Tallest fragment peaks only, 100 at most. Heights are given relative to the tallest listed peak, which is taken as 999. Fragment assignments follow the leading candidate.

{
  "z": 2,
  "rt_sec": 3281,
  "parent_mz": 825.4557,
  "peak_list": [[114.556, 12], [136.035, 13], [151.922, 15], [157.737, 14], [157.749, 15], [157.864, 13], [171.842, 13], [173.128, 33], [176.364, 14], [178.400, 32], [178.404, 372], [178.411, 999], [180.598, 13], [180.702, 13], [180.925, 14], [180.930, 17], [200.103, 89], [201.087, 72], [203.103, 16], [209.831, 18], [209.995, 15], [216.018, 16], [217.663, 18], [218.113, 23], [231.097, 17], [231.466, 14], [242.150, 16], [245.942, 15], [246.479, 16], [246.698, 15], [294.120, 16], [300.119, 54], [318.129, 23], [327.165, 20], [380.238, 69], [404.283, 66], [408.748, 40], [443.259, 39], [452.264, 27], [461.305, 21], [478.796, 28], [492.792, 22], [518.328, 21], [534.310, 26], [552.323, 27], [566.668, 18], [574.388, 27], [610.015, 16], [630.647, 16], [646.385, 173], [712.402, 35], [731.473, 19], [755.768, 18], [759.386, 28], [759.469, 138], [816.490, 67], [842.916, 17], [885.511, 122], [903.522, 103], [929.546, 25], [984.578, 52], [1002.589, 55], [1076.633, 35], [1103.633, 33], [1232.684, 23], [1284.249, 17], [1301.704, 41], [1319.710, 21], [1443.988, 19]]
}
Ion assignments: b3 646.385 | b4 759.469 | b6-H2O 885.511 | b6 903.522 | y2-H2O 200.103 | y2-NH3 201.087 | b5 816.490 | b1 404.283 | b7 1002.589 | internal-TES-H2O 300.119 | b7-H2O 984.578 | b10-H2O 1301.704 | b8 1103.633 | internal-TES 318.129 | b9 1232.684 | y2 218.113 | b2 518.328 | b10 1319.710 | a4 731.473
Assignment: [+304.2071]-VNQIGSVTESLQA
Estimated probability: 50%
Alternatives: [+304.2071]-VNQIGSVTESIQA, 50%
Precursor neutral mass: 1648.897 Da

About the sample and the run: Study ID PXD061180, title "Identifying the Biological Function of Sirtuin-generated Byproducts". The sample under study is from Homo sapiens. Conditions of this sample: strain: HCT116; material: cell lysate; extract: soluble fraction after 48-58 °C heat gradient; multiplexed treatments: water control, O-acetyl-ADP-ribose, ADP-ribose, nicotinamide, NAD, AMP (1 mM each). Protease for the digest: trypsin. The instrument in this experiment was Orbitrap Fusion Lumos; ions were fragmented by HCD.